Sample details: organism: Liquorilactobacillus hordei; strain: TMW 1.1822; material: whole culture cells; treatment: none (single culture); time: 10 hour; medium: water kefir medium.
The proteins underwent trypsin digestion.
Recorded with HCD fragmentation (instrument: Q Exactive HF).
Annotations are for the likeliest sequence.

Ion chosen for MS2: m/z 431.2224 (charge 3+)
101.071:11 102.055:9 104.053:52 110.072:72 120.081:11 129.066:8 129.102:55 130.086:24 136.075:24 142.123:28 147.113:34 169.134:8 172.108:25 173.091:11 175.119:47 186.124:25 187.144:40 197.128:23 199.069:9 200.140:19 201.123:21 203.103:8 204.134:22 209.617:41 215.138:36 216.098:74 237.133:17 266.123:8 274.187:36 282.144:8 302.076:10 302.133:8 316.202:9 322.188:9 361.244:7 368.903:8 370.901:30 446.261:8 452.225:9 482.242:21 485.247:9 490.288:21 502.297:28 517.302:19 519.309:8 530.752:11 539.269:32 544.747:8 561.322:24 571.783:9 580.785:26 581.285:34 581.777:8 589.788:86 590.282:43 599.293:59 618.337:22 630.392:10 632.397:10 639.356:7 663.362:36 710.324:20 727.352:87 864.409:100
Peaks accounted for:
mz,ion
175.119,y1
322.188,y2
485.247,y3
599.293,y4
727.352,y5
864.409,y6
482.242,y7²⁺
539.269,y8²⁺
589.788,y9²⁺
215.138,b2
581.285,y4-H2O
710.324,y5-NH3
530.752,y8-NH3²⁺
580.785,y9-H2O²⁺
197.128,b2-H2O
187.144,a2
216.098,TN internal
237.133,VH internal
266.123,HQ internal
452.225,TNVH internal
101.071,imm(Q)
110.072,imm(H)
120.081,imm(F)
136.075,imm(Y)
Potential peptides:
1. ITNVHQNYFR - almost certain
Modified residues: none
Calculated mass: 1290.6469 Da
Precursor error: -1.2 ppm
Explained intensity: 53%
Bond coverage: 9 of 9
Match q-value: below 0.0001
Precursor neutral mass: 1290.645 Da